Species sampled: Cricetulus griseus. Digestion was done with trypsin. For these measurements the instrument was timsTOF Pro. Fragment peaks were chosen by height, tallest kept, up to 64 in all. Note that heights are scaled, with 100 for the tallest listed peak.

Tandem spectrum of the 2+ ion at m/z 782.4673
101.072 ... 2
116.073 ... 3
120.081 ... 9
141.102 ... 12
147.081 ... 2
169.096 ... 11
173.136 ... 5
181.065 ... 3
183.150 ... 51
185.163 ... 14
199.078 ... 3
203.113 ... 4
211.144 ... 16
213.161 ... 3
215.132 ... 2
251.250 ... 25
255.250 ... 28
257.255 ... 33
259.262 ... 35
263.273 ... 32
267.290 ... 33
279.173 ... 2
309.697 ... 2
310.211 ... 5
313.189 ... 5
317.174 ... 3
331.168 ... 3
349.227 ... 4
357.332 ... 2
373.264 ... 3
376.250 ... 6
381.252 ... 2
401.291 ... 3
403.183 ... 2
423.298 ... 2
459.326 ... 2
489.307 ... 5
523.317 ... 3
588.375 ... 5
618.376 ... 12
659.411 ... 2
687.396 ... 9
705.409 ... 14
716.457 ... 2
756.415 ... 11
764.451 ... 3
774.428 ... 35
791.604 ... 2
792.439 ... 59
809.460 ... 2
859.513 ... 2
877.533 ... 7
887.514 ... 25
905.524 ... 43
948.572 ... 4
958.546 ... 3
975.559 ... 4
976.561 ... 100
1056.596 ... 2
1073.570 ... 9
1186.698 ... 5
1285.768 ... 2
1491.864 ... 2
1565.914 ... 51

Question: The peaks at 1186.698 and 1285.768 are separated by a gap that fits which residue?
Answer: A difference of 99.070 is observed; it matches valine (V), residue mass 99.068.

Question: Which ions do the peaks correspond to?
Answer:
| m/z | ion |
|---|---|
| 120.08 | imm(F) |
| 141.10 | int(AP-CO) |
| 169.10 | int(AP) |
| 183.15 | int(PI-CO) |
| 185.16 | int(IV-CO) |
| 211.14 | int(PI) |
| 213.16 | int(IV) |
| 279.17 | y2 |
| 310.21 | int(PIV) |
| 376.25 | b1 |
| 423.30 | int(PIVI) |
| 588.38 | y5 |
| 618.38 | b3 |
| 659.41 | y6 |
| 687.40 | b4-H2O |
| 705.41 | b4 |
| 764.45 | a5 |
| 774.43 | b5-H2O |
| 792.44 | b5 |
| 877.53 | a6 |
| 887.51 | b6-H2O |
| 905.52 | b6 |
| 948.57 | a7 |
| 958.55 | b7-H2O |
| 976.56 | b7 |
| 1186.70 | b9 |
| 1285.77 | b10 |

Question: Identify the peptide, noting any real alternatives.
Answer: [TMTpro]-ALESSIAPIVIF [0.99]

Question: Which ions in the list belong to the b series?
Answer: b1, b3, b4, b5, b6, b7, b9 and b10.